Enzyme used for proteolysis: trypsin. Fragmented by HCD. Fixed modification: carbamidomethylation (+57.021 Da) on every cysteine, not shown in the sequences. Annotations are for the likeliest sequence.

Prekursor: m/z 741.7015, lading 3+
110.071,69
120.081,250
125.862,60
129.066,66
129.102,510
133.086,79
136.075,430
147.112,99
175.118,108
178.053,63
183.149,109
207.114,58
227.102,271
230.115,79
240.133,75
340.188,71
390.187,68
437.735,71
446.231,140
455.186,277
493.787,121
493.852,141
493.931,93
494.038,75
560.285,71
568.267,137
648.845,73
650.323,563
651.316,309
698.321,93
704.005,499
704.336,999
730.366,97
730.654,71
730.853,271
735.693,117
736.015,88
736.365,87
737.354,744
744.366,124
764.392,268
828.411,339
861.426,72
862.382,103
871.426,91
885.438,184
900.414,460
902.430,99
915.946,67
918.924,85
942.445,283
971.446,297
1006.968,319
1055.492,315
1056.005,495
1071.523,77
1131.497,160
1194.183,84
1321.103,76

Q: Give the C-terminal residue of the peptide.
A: That is arginine (R).

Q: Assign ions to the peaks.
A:
y1 +R: 175.118
y4 +SSP: 446.231
y6 +GF: 650.323
y7 +S: 737.354
y8 +Y: 900.414
y9 +A: 971.446
y10 +C: 1131.497
y13(2+) +KLS: 730.366
y15(2+) +PV: 828.411
y16(2+) +N: 885.438
y17(2+) +N: 942.445
y18(2+) +E: 1006.968
y19(2+) +P: 1055.492
y19(3+): 704.005
b3 +IPE: 340.188
b5 +NN: 568.267
b7 +PV: 764.392
b8-18(2+): 437.735
a2: 183.149
prec-18(3+): 735.693
prec-17(3+): 736.015
PE internal: 227.102
PENN internal: 455.186
immonium F: 120.081
immonium Y: 136.075
y19(3+) isotope: 704.336

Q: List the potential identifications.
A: IPENNPVKLSCAYSGFSSPR, probability 0.99